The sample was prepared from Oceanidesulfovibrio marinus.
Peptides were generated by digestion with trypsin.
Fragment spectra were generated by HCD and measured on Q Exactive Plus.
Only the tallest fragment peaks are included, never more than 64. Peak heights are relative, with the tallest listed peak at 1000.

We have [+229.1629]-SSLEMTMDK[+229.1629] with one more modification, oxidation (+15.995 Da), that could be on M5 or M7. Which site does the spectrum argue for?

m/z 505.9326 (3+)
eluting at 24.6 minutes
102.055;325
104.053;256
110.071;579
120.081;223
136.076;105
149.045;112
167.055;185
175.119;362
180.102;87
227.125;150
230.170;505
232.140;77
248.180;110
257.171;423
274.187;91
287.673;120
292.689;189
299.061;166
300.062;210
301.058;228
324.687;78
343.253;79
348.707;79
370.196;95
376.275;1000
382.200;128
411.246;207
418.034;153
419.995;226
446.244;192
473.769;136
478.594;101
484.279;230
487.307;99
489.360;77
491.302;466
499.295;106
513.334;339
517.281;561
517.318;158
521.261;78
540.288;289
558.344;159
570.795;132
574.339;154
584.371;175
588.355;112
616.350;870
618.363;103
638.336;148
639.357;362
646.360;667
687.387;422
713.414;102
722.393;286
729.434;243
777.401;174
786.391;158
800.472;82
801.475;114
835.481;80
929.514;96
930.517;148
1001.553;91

Modified at M7: [+229.1629]-SSLEMTM[+15.9949]DK[+229.1629]. Looking at y4++ at 370.196, y3 at 638.336 and b5 at 777.401, the match is with M7, not with M5.

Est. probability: 99%
What each peak is: 102.055 is immonium E; 104.053 is immonium M; 230.170 is whole tag; 370.196 is y4++; 376.275 is y1; 491.302 is y2; 517.318 is b3; 574.339 is y3-CH4SO; 618.363 is a4; 638.336 is y3; 646.360 is b4; 777.401 is b5
Probable second peptide in the scan: [+229.1629]-TDAVIM[+15.9949]VEHVR [z=3] - 175.119 is y1; 274.187 is y2; 411.246 is y3; 446.244 is b2; 517.281 is b3; 540.288 is y4; 616.350 is b4; 639.357 is y5; 729.434 is b5; 786.391 is y6